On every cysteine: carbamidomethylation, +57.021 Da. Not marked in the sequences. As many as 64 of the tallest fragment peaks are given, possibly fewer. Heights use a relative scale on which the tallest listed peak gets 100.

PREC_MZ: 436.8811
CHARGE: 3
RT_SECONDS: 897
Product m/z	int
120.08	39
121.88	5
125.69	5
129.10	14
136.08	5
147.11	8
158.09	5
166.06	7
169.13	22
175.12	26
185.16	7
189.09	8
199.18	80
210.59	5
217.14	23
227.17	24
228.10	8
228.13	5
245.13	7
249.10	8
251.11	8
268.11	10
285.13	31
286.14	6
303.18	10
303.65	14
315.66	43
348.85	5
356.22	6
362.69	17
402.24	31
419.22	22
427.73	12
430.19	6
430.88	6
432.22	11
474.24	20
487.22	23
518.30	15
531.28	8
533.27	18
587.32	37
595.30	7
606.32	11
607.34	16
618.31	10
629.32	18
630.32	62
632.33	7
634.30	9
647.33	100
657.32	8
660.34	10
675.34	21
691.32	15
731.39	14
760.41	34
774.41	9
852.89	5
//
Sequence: SRGEGFGSEVQR
Chance of being right: 0.99
Chemical formula: C53H85N19O20
Calculated mass: 1307.6218 Da
Explained intensity: 21%
Backbone bonds with an ion: 7 of 11
Peak identities: imm. F = 120.08; y1-NH3 = 158.09; y1 = 175.12; y2 = 303.18; y3 = 402.24; precursor-H2O+++ = 430.88; b5 = 487.22; y4 = 531.28; y5 = 618.31; b6 = 634.30; y6-H2O = 657.32; y6 = 675.34; b7 = 691.32

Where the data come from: Protease for the digest: trypsin. Instrument used: Orbitrap Exploris 480. Fragmentation used: HCD.